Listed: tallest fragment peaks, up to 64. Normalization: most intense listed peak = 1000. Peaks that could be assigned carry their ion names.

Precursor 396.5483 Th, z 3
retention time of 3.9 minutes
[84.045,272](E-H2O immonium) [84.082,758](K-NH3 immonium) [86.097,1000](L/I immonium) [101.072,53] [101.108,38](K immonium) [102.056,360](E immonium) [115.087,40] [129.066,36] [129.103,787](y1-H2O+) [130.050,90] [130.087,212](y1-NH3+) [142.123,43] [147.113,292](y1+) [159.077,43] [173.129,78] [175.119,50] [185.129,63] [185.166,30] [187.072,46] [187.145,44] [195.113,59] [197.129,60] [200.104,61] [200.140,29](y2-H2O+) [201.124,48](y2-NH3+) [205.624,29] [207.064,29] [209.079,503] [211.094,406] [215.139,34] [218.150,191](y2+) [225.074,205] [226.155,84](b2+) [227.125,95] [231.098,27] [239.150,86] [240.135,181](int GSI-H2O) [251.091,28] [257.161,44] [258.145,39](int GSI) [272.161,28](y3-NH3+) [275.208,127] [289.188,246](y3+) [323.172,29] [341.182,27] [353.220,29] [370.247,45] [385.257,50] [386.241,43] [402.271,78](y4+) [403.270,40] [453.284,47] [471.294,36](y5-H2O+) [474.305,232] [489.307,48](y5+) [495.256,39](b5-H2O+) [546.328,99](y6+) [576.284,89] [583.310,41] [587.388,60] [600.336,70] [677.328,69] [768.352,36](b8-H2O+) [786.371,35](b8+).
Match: PKTGEEGSIAAK
Conf.: high, 99%
Elemental formula: C50H86N14O19; Calculated monoisotopic mass: 1186.6194 Da; Precursor error: +3.1 ppm; Matched intensity: 60%; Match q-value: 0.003; Protein match: Putative Nitrite oxidoreductase, cytochrome c containing membrane subunit (NITMOv2_3640, A0A0K2GHE3); Protein positions: 400-411; Precursor neutral mass: 1186.623 Da; Peptide ends: one end was not made by the enzyme; Residues whose order the peaks leave open: P1-K2, T3-E6

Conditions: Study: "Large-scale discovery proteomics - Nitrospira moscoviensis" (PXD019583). Taxonomy: Nitrospira moscoviensis. Sample conditions: strain: M-1; genome: NZ_CP011801.1; material: cells; medium: NOB mineral salts medium with nitrite; setting: membrane bioreactor, steady state; extract: membrane protein fraction (DDM solubilised). Protein digestion was performed with trypsin. Measurements were performed with Q Exactive as the instrument.